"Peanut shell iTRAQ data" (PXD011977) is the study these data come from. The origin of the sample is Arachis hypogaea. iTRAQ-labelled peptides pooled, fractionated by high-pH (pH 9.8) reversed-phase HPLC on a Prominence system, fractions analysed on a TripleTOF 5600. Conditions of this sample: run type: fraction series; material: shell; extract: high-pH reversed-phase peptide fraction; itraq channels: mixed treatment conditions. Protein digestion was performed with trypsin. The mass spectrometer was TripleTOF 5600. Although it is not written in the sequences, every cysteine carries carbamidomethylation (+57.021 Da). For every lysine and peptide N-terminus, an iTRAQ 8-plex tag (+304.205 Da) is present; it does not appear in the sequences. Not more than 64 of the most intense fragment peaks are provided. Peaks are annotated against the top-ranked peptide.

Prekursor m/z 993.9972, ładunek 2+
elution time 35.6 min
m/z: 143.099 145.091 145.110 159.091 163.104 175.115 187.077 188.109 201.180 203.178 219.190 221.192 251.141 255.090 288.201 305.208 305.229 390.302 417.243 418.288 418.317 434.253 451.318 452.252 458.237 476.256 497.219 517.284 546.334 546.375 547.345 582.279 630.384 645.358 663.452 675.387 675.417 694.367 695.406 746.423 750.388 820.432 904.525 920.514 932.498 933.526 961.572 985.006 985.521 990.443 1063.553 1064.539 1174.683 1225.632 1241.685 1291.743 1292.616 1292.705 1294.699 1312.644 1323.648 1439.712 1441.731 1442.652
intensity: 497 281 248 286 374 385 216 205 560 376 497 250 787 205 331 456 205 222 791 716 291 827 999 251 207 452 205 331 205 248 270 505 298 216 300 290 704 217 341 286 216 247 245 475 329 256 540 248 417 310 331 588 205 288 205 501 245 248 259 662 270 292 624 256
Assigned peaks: y2 +LR at 288.201, y3 +E at 417.243, y5 +LD at 645.358, y12 at 1312.644, b3 +LQE at 675.387, b6 +SGT at 920.514, a1 at 390.302, prec-H2O++ at 985.006, prec-NH3++ at 985.521
Likeliest peptide: LQESGTFSSTLDELR (very likely)
Monoisotopic mass: 1986.0213 Da
Error: -20.8 ppm
Backbone bonds with an ion: 5 of 14